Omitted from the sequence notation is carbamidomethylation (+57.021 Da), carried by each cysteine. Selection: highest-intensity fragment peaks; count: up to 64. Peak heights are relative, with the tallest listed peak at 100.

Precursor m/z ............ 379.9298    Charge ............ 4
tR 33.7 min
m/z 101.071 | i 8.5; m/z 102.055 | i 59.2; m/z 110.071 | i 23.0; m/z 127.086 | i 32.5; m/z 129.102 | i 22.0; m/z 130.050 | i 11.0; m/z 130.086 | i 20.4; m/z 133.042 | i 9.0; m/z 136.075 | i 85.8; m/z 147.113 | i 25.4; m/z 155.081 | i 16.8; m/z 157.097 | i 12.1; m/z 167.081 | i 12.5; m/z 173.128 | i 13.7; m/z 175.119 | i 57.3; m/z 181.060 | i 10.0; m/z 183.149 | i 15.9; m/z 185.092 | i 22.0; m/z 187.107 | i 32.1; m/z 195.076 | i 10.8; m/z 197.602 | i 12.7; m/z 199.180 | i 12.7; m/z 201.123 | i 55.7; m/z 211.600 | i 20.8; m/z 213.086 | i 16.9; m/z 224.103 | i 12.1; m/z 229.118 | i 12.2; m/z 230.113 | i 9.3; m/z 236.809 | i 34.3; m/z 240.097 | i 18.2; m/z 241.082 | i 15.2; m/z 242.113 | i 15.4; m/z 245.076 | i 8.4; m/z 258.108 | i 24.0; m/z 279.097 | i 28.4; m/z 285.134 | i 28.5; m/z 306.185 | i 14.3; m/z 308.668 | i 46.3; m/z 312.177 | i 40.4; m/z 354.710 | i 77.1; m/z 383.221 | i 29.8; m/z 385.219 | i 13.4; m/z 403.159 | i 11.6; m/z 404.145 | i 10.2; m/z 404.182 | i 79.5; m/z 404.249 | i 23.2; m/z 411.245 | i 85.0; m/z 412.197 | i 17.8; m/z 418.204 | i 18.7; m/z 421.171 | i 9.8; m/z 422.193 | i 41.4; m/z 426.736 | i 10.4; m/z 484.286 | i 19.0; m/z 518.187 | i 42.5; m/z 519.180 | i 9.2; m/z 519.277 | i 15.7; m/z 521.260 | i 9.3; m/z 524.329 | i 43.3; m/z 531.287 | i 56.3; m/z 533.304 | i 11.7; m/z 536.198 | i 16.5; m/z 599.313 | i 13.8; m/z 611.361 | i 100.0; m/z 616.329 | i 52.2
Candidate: QEYDESGPSIVHR
Assignment confidence: 99%
Mods: none | Theoretical neutral mass: 1515.6954 Da | Backbone bonds with an ion: 11 of 12 | Observed mass: 1515.690 Da
Fragment ions: 611.36 (y5), 136.08 (imm(Y)), 411.25 (y3), 354.71 (y6^2+), 102.06 (imm(E)), 175.12 (y1), 201.12 (internal SI), 524.33 (y4), 518.19 (b4-18), 312.18 (y2), 236.81 (y6^3+), 127.09 (internal GP-28), 383.22 (y7^2+), 279.10 (internal YD), 258.11 (b2), 110.07 (imm(H)), 185.09 (internal PS), 240.10 (b2-18), 155.08 (internal GP), 536.20 (b4), 242.11 (internal SGP), 241.08 (b2-17), 306.19 (y5^2+), 173.13 (internal SI-28), 167.08 (internal PS-18), 157.10 (internal PS-28), 224.10 (internal SGP-18), 403.16 (b3-18), 426.74 (y8^2+), 404.15 (b3-17), 421.17 (b3), 230.11 (a2), 101.07 (a1), 245.08 (internal DE)
Likely interfering peptide: HFHVPDTGVK/3 at m/z 379.53, with 147.11 (y1), 285.13 (b2), 404.25 (y4), 422.19 (b3), 519.28 (y5), 521.26 (b4), 616.33 (y6)

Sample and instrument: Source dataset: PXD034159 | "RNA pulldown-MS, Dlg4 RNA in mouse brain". The origin of the sample is Mus musculus. Sample details: material: brain lysate; extract: RNA pulldown eluate (biotin elution). Protease: trypsin. Which instrument? Q Exactive HF.